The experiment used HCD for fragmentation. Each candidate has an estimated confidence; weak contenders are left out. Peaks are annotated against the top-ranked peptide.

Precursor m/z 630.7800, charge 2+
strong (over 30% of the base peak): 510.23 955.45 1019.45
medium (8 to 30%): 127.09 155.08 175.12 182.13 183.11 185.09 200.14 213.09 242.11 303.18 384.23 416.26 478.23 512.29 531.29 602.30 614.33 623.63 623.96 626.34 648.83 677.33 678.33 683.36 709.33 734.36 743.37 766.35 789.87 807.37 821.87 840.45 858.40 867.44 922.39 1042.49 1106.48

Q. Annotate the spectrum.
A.
175.12,y1 +R
303.18,y2 +Q
416.26,y3 +I
531.29,y4 +D
678.33,y5 +M[Oxidation]
807.37,y6 +E
922.39,y7 +D
1019.45,y8 +P
510.23,y8 2+
1106.48,y9 +S
155.08,b2 +GP
242.11,b3 +S
614.33,y5-CH4SO
743.37,y6-CH4SO
858.40,y7-CH4SO
955.45,y8-CH4SO
478.23,y8-CH4SO 2+
1042.49,y9-CH4SO
127.09,a2
185.09,PS internal
213.09,PD internal

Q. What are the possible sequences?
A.
1. GPSPDEM[Oxidation]DIQR, probability 0.99

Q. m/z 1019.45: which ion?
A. The signal at m/z 1019.45 corresponds to y8, namely the last 8 residues (PDEMDIQR), charge 1+.

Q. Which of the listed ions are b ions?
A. b2 and b3.

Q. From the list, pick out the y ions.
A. y1, y2, y3, y4, y5, y6, y7, y8 and y9.